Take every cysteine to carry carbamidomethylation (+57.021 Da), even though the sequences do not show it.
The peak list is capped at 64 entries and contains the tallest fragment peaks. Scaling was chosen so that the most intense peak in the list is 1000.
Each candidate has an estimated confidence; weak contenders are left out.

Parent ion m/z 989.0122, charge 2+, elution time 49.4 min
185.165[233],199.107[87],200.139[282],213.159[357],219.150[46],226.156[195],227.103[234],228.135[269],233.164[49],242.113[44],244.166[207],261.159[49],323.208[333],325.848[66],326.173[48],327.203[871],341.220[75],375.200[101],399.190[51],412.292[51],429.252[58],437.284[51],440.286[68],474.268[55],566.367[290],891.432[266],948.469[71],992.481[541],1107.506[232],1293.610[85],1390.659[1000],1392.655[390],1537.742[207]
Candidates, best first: {"VLNIFPSVDTPTCATSVR": "strong"}
Calculated monoisotopic mass: 1976.0037 Da
Error: +3.1 ppm
Bond coverage: 8 of 17
Residues the ladder does not order: V1-L2, S7-V8, P11-R18
Fragment matches:
y8+: 891.43
y9+: 992.48
y10+: 1107.51
y12+: 1293.61
y13+: 1390.66
y14+: 1537.74
b2+: 213.16
b3+: 327.20
b4+: 440.29
a2+: 185.17
a4+: 412.29
int. TP: 199.11
int. LN-CO: 200.14
int. LN: 228.14
int. IF-CO: 233.16
int. IF: 261.16
int. LNI: 341.22
int. NIF: 375.20
int. PSVD: 399.19

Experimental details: Proteolysis was carried out with trypsin. Tandem mass spectra were obtained on Q Exactive by means of HCD fragmentation.